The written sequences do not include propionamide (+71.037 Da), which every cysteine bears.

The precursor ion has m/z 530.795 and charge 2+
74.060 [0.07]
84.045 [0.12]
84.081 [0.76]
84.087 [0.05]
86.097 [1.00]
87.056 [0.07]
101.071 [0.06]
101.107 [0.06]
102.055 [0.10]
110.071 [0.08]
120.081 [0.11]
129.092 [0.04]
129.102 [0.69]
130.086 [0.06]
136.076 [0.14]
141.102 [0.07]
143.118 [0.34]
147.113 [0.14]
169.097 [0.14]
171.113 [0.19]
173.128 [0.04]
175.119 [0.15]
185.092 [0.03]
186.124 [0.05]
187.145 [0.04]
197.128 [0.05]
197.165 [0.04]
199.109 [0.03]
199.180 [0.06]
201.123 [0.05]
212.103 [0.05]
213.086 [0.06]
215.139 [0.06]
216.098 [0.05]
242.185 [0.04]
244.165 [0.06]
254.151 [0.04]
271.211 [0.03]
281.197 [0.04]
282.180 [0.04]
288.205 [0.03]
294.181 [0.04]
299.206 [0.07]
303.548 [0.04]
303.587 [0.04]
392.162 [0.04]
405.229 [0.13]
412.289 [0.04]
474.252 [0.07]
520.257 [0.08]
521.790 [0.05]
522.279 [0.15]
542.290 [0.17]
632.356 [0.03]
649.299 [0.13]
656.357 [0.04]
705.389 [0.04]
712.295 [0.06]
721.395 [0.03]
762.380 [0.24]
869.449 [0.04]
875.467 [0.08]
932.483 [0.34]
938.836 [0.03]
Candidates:
1) KGILEDMVR (99%)
Formula: C45H81N13O14S
Theoretical neutral mass: 1059.5747 Da
Backbone bonds with an ion: 7 of 8
Protein match: Long-chain-fatty-acid--CoA ligase (ACSL1, A0AAA9TPD6)
Measured neutral mass: 1059.575 Da
Peaks accounted for:
175.119 → y1
405.229 → y3
520.257 → y4
649.299 → y5
762.380 → y6
875.467 → y7
932.483 → y8
186.124 → b2
299.206 → b3
412.289 → b4
656.357 → b6
169.097 → b2-NH3
281.197 → b3-H2O
282.180 → b3-NH3
869.449 → b8-NH3
101.107 → a1
271.211 → a3
521.790 → prec-H2O 2+
522.279 → prec-NH3 2+
84.045 → immonium E-H2O
84.081 → immonium K-NH3
86.097 → immonium L/I
102.055 → immonium E

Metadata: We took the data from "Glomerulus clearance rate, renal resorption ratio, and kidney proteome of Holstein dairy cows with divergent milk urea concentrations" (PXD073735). Sample source (organism): Bos taurus. Conditions of this sample: strain: German Holstein; material: kidney cortex and medulla; medium: total mixed ration, 15% crude protein. The digesting enzyme was trypsin. Acquisition instrument: Q Exactive HF.